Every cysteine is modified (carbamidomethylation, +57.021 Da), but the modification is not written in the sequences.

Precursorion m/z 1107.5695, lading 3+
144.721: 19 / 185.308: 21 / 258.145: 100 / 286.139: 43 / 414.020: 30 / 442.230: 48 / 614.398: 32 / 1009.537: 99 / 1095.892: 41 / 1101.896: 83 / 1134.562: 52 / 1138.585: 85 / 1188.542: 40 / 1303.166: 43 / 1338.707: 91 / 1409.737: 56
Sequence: QLEAEKLELQSALEEAEASLEHEEGK[+27.9949]ILR [possible, 40%]
Measured neutral mass: 3319.687 Da
What each peak is:
144.721: 19 (n/a) / 185.308: 21 (n/a) / 258.145: 100 (internal EK) / 286.139: 43 (n/a) / 414.020: 30 (n/a) / 442.230: 48 (b4) / 614.398: 32 (y5) / 1009.537: 99 (y8) / 1095.892: 41 (n/a) / 1101.896: 83 (precursor-NH3³⁺) / 1134.562: 52 (n/a) / 1138.585: 85 (y9) / 1188.542: 40 (n/a) / 1303.166: 43 (n/a) / 1338.707: 91 (y11) / 1409.737: 56 (y12)

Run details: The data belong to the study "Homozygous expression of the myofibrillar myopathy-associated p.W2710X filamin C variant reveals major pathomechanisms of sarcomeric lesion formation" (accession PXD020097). Source organism: Mus musculus. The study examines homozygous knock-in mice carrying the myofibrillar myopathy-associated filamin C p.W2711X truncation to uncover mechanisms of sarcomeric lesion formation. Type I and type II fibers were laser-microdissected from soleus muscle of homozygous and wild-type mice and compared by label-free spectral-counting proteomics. Sample details: material: soleus muscle fiber sarcoplasm, laser-microdissected; extract: tryptic digest. The digesting enzyme was trypsin. MS used: Q Exactive.